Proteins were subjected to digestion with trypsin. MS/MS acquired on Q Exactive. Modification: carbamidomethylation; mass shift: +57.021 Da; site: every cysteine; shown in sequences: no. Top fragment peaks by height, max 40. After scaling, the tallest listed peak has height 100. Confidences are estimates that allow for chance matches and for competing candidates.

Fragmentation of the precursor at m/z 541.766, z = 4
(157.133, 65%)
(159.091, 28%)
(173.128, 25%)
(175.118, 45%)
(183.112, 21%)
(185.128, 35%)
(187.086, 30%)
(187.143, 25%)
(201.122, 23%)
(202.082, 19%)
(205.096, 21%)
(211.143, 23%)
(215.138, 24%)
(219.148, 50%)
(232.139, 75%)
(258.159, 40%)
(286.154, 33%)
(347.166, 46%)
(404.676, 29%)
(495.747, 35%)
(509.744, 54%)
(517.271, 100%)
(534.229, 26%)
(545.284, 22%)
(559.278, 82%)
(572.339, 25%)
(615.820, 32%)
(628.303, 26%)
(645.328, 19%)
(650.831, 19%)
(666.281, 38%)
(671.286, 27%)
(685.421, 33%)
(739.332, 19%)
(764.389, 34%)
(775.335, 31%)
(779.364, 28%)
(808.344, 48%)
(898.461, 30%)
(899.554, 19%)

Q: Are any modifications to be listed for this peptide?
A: Negative.

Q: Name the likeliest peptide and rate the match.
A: DRFDHHPLVLCEQGLDGR
Conf.: firm, 99%

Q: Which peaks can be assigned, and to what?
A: 175.118 y1 | 232.139 y2 | 347.166 y3 | 517.271 y5 | 645.328 y6 | 534.229 b4 | 671.286 b5 | 808.344 b6 | 404.676 b6++ | 509.744 b8++ | 559.278 b9++ | 615.820 b10++ | 628.303 y6-NH3 | 211.143 int. PL

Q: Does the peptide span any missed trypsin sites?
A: The number of missed sites is 1: after R2.

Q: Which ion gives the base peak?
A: m/z 517.271 represents y5, namely the last 5 residues (GLDGR), charge 1+.